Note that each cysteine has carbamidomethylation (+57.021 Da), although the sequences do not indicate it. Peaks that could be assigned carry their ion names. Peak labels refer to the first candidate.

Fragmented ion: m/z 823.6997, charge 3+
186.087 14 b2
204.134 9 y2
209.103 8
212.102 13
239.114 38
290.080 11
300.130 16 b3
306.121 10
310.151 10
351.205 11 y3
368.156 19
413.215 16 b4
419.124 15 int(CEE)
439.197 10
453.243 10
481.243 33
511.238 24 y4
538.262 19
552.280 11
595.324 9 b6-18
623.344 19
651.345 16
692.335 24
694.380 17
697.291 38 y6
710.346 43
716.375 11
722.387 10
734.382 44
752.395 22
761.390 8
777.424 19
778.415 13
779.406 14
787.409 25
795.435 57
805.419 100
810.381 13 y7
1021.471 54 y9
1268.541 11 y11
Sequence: ANNLVTVCEEASCPNIGECFGK, 0.90
Elemental formula: C101H161N29O37S3 | Error: +0.1 ppm | Intensity explained: 27% | Cleavages seen: 10 of 21 | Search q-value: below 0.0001 | Organism: Cupriavidus metallidurans

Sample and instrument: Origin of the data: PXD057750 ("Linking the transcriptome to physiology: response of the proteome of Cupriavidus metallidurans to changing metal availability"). Sample species: Cupriavidus metallidurans CH34. Recorded for this sample: medium: Tris-buffered mineral salt medium with sodium gluconate. The protein sample was treated with trypsin for digestion. Setup: Orbitrap Exploris 480, HCD.